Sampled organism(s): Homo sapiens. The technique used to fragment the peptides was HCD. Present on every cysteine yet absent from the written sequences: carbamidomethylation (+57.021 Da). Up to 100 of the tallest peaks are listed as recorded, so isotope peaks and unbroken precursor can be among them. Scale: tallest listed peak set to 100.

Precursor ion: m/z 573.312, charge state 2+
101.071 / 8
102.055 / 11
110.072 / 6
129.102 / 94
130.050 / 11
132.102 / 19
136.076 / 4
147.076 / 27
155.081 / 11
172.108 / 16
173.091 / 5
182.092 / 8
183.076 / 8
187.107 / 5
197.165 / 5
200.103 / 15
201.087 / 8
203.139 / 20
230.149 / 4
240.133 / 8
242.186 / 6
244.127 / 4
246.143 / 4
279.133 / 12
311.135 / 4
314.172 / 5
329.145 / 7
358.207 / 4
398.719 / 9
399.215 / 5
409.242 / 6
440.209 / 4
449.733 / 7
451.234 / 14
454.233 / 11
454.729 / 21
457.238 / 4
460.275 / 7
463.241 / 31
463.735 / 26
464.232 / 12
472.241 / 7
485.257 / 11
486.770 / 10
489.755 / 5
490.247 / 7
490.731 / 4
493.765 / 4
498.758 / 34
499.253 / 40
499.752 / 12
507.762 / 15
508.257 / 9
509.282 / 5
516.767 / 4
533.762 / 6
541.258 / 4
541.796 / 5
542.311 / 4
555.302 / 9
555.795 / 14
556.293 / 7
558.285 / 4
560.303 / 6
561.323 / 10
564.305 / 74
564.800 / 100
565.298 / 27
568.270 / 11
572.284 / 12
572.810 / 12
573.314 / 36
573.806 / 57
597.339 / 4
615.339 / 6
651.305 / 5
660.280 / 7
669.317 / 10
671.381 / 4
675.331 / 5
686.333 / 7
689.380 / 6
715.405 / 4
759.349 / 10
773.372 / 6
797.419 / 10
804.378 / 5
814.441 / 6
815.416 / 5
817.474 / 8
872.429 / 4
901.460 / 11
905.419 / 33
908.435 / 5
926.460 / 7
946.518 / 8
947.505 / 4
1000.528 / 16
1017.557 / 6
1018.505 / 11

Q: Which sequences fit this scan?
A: QAEKQTKEAL
Estimated confidence: near certain, 99%
Lower-ranked matches: none found

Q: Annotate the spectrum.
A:
a(1): 101.071
Imm-E: 102.055
y(1): 132.102
a(2): 172.108
internal AE-CO: 173.091
b(2)-H2O: 182.092
b(2)-NH3: 183.076
b(2): 200.103
internal AE: 201.087
y(2): 203.139
internal TK: 230.149
b(3)-H2O: 311.135
y(3)-H2O: 314.172
b(3): 329.145
internal KQT: 358.207
b(7)-H2O++: 398.719
b(7)-NH3++: 399.215
y(7)++: 409.242
b(4)-NH3: 440.209
b(4): 457.238
y(4): 460.275
b(8)-H2O++: 463.241
b(8)-NH3++: 463.735
b(8)-NH3++ 13C: 464.232
b(8)++: 472.241
b(9)-H2O++: 498.758
b(9)-NH3++: 499.253
b(9)-NH3++ 13C: 499.752
b(9)++: 507.762
y(9)++: 509.282
y(5): 561.323
parent-H2O++: 564.305
parent-NH3++: 564.800
parent-NH3++ 13C: 565.298
b(5)-NH3: 568.270
parent++: 573.314
b(6)-NH3: 669.317
y(6): 689.380
b(7)-NH3: 797.419
b(7): 814.441
y(7): 817.474
b(8)-NH3: 926.460
y(8): 946.518
y(9)-NH3: 1000.528
y(9): 1017.557